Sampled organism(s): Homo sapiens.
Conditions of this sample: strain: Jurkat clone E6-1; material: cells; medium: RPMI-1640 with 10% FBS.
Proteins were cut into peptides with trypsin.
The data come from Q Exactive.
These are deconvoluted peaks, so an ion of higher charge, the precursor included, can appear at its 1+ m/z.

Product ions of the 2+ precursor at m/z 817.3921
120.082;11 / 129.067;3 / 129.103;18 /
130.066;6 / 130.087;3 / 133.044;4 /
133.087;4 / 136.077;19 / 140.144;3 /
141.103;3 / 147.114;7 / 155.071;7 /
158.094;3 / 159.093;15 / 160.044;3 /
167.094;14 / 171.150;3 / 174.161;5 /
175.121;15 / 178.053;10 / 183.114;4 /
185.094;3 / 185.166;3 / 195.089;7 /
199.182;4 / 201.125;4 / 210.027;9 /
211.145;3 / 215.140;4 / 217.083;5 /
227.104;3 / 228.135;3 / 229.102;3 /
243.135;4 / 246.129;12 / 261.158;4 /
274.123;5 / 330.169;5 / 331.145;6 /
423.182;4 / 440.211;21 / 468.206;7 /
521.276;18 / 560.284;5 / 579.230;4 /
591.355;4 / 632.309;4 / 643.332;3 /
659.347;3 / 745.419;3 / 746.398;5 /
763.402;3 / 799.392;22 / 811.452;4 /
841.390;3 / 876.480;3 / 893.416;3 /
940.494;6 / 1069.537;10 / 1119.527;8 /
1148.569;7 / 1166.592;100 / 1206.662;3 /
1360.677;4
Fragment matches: {"175.121": "y1", "811.452": "y6", "940.494": "y7", "1069.537": "y8", "1166.592": "y9", "1360.677": "y11", "274.123": "b2", "331.145": "b3", "468.206": "b4", "158.094": "y1-NH3", "133.044": "a1", "246.129": "a2", "440.211": "a4", "167.094": "int GH-CO", "195.089": "int GH", "227.104": "int PE", "228.135": "int NL", "120.082": "imm(F)", "136.077": "imm(Y)"}
Sequence: C[Carbamidomethyl]LGHPEEFYNLVR
How sure: confident, 99%
PTMs: carbamidomethylation on C1
Precursor mass error: -1.4 ppm
Explained intensity: 50%
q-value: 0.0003
Protein match: Squalene synthase (FDFT1, P37268)
Neutral mass: 1632.770 Da